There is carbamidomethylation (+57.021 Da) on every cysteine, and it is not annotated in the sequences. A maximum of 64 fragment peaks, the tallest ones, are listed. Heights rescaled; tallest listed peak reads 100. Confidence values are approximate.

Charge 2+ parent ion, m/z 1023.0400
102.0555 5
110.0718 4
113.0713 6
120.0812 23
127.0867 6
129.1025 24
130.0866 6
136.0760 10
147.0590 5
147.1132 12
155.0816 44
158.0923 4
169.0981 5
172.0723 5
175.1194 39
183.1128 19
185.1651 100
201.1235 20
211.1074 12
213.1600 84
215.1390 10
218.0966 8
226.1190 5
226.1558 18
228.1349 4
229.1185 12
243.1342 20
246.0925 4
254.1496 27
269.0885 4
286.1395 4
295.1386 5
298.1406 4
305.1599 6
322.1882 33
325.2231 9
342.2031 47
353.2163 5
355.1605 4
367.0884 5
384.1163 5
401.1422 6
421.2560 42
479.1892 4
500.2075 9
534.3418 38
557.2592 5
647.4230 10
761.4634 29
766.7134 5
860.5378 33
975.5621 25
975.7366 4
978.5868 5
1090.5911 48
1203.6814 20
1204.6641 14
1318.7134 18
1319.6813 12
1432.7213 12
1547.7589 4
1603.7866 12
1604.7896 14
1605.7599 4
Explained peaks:
| m/z | ion |
|---|---|
| 175.1194 | y1 +R |
| 322.1882 | y2 +F |
| 421.2560 | y3 +V |
| 534.3418 | y4 +I |
| 647.4230 | y5 +I |
| 761.4634 | y6 +N |
| 860.5378 | y7 +V |
| 975.5621 | y8 +D |
| 1090.5911 | y9 +D |
| 1203.6814 | y10 +I |
| 1318.7134 | y11 +D |
| 213.1600 | b2 +VI |
| 342.2031 | b3 +E |
| 158.0923 | y1-NH3 |
| 305.1599 | y2-NH3 |
| 185.1651 | a2 |
| 172.0723 | int. GN |
| 201.1235 | int. EV-CO |
| 211.1074 | int. EV-H2O |
| 215.1390 | int. IE-CO |
| 228.1349 | int. NI |
| 229.1185 | int. EV |
| 243.1342 | int. IE |
| 286.1395 | int. EVG |
| 401.1422 | int. GNND |
| 102.0555 | imm. E |
| 120.0812 | imm. F |
Interpretation: VIEVGNNDIDDVNIIVFR as its M+1 isotope
Probability: 0.60
Could also be: VIEVGN(deam)NDIDDVNIIVFR (prob. 0.25)
Precursor neutral mass: 2044.065 Da (M+1 peak)

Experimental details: Origin (species): Homo sapiens. The study maps proteome changes in primary human peripheral blood mononuclear cells after inflammatory stimulation and after treatment of activated cells with the glucocorticoid dexamethasone. This dataset holds the nuclear protein fraction of stimulated, dexamethasone-treated cells from three donors, each split into four fractions and measured twice. Experimental condition: material: peripheral blood mononuclear cells; treatment: inflammatory stimulation plus dexamethasone; extract: nuclear proteins; method: Q Exactive LC-MS/MS. Digestion protease: trypsin. Ion dissociation was performed by HCD.